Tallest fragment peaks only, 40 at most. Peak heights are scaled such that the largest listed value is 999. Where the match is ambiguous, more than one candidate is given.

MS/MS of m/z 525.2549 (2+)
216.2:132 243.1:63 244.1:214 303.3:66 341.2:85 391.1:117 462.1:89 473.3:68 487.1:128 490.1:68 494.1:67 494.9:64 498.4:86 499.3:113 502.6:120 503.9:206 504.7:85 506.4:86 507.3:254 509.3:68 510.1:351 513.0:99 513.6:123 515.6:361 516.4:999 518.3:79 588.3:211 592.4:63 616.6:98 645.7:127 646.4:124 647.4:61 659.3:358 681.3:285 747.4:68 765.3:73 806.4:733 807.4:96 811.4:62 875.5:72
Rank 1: (+57.02)-DAFADAVQR [45%]; or D(+57.02)AFADAVQR [25%]
Neutral mass: 1048.495 Da
Labelled peaks, assuming the first: 216.2 = a2 | 244.1 = b2 | 303.3 = y2 | 391.1 = b3 | 462.1 = b4 | 473.3 = y4 | 516.4 = precursor-H2O²⁺ | 588.3 = y5 | 659.3 = y6 | 747.4 = b7 | 806.4 = y7 | 807.4 = y7 13C | 875.5 = b8

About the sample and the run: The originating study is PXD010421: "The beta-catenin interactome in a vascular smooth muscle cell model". Source organism: Rattus norvegicus. The sample: strain: A10 (ATCC CRL-1476); material: aortic vascular smooth muscle cells; medium: high glucose DMEM with 10% fetal bovine serum; treatment: rabbit serum control pull-down; extract: immunoprecipitate eluate. Peptides were generated by digestion with trypsin. Instrument and fragmentation method: LTQ Orbitrap Elite, CID. Fragment m/z values are accurate only to about 0.5.